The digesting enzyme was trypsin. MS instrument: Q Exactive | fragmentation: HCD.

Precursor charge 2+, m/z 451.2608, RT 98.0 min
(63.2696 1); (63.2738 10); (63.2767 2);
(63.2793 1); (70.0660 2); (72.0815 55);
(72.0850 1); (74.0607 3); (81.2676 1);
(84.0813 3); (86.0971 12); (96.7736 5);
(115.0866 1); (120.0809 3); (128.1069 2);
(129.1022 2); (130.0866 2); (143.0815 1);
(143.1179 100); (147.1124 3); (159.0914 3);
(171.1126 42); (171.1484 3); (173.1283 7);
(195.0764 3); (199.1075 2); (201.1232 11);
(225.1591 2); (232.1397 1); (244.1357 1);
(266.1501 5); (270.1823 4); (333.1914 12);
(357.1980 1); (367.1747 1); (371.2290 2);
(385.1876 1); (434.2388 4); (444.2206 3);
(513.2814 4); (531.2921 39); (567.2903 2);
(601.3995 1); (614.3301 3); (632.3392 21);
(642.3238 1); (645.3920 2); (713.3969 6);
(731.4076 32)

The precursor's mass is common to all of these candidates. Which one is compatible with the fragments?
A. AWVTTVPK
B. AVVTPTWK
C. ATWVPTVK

B, namely AVVTPTWK. Series b and y, matched ions: 2 for A, 10 for B and 1 for C.

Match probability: 0.99
Interpreted peaks: y1 at 147.1124; y2 at 333.1914; y3 at 434.2388; y4 at 531.2921; y4^2+ at 266.1501; y5 at 632.3392; y6 at 731.4076; b2 at 171.1126; b3 at 270.1823; b4 at 371.2290; y1-H2O at 129.1022; y1-NH3 at 130.0866; y4-H2O at 513.2814; y5-H2O at 614.3301; y6-H2O at 713.3969; y6-H2O^2+ at 357.1980; a2 at 143.1179; int(VT-CO) at 173.1283; int(TP) at 199.1075; int(VT) at 201.1232; int(PTW-H2O) at 367.1747; int(PTW) at 385.1876; imm(P) at 70.0660; imm(V) at 72.0815; imm(T) at 74.0607; imm(K-NH3) at 84.0813; imm(W) at 159.0914